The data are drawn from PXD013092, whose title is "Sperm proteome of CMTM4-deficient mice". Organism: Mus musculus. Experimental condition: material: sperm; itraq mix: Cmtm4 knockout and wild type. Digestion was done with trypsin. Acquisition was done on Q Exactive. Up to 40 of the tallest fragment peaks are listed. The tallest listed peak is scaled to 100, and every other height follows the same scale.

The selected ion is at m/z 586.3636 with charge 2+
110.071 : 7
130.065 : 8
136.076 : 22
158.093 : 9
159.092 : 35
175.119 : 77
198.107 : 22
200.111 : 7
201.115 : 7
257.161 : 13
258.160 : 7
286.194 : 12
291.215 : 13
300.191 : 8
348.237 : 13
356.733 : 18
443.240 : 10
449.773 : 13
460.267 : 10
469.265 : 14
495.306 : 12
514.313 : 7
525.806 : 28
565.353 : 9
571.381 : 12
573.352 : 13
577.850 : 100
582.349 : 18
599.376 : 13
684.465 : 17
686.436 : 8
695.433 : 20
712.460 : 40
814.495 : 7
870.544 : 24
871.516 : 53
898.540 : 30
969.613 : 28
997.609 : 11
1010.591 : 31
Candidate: (itraq4)-RGQILWVR [99%]
Modified residues: an iTRAQ 4-plex tag on the N-terminus | Elemental formula: C51[13C]3H90N17[15N]O11 | Calculated monoisotopic mass: 1170.7107 Da | Error: +1.6 ppm | Intensity explained: 75% | Backbone bonds with an ion: 7 of 7 | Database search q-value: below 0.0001 | Protein: Plasma membrane calcium-transporting ATPase 4 (Atp2b4, Q6Q477) | Species: Mus musculus
Assigned peaks: 158.093 is y1-17; 159.092 is imm(W); 175.119 is y1; 257.161 is y2-17; 300.191 is b4(2+); 356.733 is b5(2+); 443.240 is y3-17; 449.773 is b6(2+); 460.267 is y3; 469.265 is b3-17; 571.381 is a4; 573.352 is y4; 577.850 is precursor-17(2+); 582.349 is b4-17; 599.376 is b4; 684.465 is a5; 686.436 is y5; 695.433 is b5-17; 712.460 is b5; 814.495 is y6; 870.544 is a6; 871.516 is y7; 898.540 is b6; 969.613 is a7; 997.609 is b7